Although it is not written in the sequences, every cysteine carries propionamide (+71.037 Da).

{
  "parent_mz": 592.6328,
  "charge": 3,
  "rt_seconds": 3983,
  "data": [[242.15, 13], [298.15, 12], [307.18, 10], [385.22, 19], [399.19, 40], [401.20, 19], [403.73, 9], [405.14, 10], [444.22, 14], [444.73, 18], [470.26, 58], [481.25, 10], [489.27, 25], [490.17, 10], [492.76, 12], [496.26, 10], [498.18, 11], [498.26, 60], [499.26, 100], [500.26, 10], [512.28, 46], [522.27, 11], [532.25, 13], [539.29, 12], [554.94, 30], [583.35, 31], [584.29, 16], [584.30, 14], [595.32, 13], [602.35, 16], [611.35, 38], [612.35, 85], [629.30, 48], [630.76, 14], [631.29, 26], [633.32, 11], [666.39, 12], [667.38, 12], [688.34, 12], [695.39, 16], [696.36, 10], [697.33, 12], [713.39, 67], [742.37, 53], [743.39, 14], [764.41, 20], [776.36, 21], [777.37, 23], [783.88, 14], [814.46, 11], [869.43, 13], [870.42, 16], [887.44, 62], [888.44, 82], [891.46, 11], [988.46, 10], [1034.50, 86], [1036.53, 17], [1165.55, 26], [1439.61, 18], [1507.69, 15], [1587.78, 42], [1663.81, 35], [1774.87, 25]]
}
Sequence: LPTAEVMFCTLNTHK, 99%
Calculated monoisotopic mass: 1774.8746 Da
Precursor mass error: +1.1 ppm
Intensity explained: 52%
Cleavages seen: 10 of 14
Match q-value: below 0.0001
Species: Homo sapiens
Precursor neutral mass: 1774.877 Da
Residues whose order the peaks leave open: P2-A4, T13-K15
What each peak is: 385.22 (y3), 499.26 (y4), 612.35 (y5), 713.39 (y6), 887.44 (y7), 444.22 (y7++), 1034.50 (y8), 1165.55 (y9), 697.33 (y11++), 554.94 (y14+++), 512.28 (b5), 611.35 (b6), 742.37 (b7), 481.25 (y4-H2O), 595.32 (y5-NH3), 695.39 (y6-H2O), 696.36 (y6-NH3), 869.43 (y7-H2O), 870.42 (y7-NH3), 688.34 (y11-H2O++), 401.20 (internal TAEV), 498.26 (internal PTAEV), 629.30 (internal PTAEVM)

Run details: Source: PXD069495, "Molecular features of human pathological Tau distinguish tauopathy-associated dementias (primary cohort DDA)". Organism(s): Homo sapiens. enzyme=trypsin. Which instrument? timsTOF Pro.